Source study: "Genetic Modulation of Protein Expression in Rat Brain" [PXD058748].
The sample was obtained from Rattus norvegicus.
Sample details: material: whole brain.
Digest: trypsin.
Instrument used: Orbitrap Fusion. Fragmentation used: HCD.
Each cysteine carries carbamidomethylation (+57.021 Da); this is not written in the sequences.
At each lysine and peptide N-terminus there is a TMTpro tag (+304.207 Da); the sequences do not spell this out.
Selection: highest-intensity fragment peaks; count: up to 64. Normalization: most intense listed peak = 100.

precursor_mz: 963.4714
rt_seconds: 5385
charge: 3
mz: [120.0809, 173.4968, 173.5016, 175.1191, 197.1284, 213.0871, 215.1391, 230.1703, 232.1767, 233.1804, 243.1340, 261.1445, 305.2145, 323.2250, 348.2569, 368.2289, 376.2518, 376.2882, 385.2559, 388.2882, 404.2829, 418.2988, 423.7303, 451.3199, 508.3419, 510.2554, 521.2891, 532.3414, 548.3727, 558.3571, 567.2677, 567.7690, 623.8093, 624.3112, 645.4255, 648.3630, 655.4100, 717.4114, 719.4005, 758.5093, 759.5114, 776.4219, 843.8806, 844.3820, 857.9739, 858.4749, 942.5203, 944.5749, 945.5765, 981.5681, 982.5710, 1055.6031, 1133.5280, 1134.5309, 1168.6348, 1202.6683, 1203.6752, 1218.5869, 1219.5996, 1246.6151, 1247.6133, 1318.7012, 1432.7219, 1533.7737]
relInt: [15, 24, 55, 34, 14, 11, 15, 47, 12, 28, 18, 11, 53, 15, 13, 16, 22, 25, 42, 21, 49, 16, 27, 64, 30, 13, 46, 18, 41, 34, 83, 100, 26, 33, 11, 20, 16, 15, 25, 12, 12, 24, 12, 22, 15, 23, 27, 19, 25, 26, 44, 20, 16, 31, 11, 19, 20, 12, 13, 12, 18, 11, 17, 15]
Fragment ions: cleaved tag at 305.21, y3 at 385.26, y1 at 175.12, y8 at 942.52, b5 at 719.40, b6 at 776.42, b1 at 376.25, b14++ M+1 at 844.38, b4 at 648.36, y10 M+1 at 1203.68, y9 at 1055.60, y10 at 1202.67, y12 at 1432.72, y3-NH3 at 368.23, y13 at 1533.77, Imm-F at 120.08, b10 M+1 at 1219.60, a1 at 348.26, b10 at 1218.59, b14++ at 843.88
Sequences that fit:
1) ANGTAGPTEDHTDDFLGCLNIPIR, fairly confident, 90%
Mods: only the fixed ones; Calculated monoisotopic mass: 2887.4095 Da; Intensity explained: 27%; Bonds covered: 12 of 23; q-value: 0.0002; Protein: BAI1-associated protein 3 (Baiap3, A0ABK0LCH6); Protein positions: 294-317; Taxon: Rattus norvegicus; Stretches of unproven order: N2-T4, P7-D10, G17-I21, P22-I23
Likely also present: VQLLADPTGAFGK [z=2] - y1 at 451.32, y2 at 508.34, b2 at 532.34, b3 at 645.43, y3 at 655.41, b4 at 758.51, b6 at 944.57, y7 at 981.57